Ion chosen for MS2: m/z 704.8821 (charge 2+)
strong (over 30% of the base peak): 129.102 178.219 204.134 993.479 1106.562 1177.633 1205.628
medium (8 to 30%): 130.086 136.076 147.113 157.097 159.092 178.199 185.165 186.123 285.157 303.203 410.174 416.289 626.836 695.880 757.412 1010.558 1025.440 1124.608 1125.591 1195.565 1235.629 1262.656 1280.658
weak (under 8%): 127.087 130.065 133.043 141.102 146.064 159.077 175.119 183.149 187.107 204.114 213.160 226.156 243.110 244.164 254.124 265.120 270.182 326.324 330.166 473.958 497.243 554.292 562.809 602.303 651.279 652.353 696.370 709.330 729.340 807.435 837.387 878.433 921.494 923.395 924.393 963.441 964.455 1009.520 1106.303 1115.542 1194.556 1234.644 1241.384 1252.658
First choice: GVQNPRPEDLVGK, 99%
PTMs: none; Formula: C60H101N19O20; Mass error: +1.9 ppm; Backbone bonds with an ion: 8 of 12; Cleavage: one end was not made by the enzyme
Fragment ions: 129.102 a_2, 130.086 y_1-NH3, 147.113 y_1, 157.097 b_2, 185.165 internal LV-CO, 186.123 y_2-H2O, 187.107 y_2-NH3, 204.134 y_2, 213.160 internal LV, 243.110 internal QN, 270.182 internal LVG, 285.157 b_3, 303.203 y_3, 416.289 y_4, 497.243 b_9^2, 554.292 y_10-NH3^2, 562.809 y_10^2, 626.836 y_11^2, 652.353 b_6, 695.880 precursor-H2O^2, 696.370 precursor-NH3^2, 757.412 y_7, 993.479 b_9, 1010.558 y_9, 1106.562 b_10, 1124.608 y_10, 1177.633 a_11, 1205.628 b_11, 1234.644 y_11-H2O, 1235.629 y_11-NH3, 1252.658 y_11, 1262.656 b_12

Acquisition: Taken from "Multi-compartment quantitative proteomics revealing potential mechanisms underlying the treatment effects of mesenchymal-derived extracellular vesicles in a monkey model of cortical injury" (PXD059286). organism=Macaca mulatta. Recorded for this sample: material: depleted plasma; health: cortical injury of primary motor cortex; time: 14 days after injury (before second infusion). Protease: trypsin. Tandem mass spectra were obtained on Orbitrap Fusion Lumos by means of HCD fragmentation.